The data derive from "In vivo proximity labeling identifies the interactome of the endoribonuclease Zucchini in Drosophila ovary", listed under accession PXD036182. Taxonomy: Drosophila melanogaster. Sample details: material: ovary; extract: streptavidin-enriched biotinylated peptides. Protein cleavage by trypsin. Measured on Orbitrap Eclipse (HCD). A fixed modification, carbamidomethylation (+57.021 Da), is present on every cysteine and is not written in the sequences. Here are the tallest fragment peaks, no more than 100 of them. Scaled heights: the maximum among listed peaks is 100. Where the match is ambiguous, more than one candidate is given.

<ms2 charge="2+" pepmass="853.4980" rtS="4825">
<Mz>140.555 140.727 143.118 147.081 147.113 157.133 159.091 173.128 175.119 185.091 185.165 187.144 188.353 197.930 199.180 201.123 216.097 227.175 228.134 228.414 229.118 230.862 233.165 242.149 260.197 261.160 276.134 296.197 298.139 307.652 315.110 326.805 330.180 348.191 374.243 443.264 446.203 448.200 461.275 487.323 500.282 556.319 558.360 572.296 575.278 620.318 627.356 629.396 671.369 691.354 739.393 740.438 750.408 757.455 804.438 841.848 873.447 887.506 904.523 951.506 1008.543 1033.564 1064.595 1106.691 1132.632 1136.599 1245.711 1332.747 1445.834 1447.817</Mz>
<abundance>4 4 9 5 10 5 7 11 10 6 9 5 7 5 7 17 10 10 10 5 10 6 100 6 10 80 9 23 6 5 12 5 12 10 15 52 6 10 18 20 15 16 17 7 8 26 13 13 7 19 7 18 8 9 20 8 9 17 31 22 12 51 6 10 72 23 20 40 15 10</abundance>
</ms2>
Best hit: FIISIVEFQAANILK
Probability correct: 99%
Modifications: none
Chemical formula: C82H132N18O21
Mass error: +0.0 ppm
From protein: Krueppel homolog 2 (Kr-h2, Q9V447)
Protein positions: 169-183
Organism: Drosophila melanogaster
Observed mass: 1704.981 Da
What each peak is: 147.113 [y1 +K], 260.197 [y2 +L], 487.323 [y4 +NI], 558.360 [y5 +A], 629.396 [y6 +A], 757.455 [y7 +Q], 904.523 [y8 +F], 1033.564 [y9 +E], 1132.632 [y10 +V], 1245.711 [y11 +I], 1332.747 [y12 +S], 1445.834 [y13 +I], 261.160 [b2 +FI], 374.243 [b3 +I], 461.275 [b4 +S], 443.264 [b4-H2O], 233.165 [a2], 173.128 [internal IS-CO], 199.180 [internal II-CO], 201.123 [internal IS], 227.175 [internal II], 228.134 [internal NI], 229.118 [internal VE], 276.134 [internal FQ]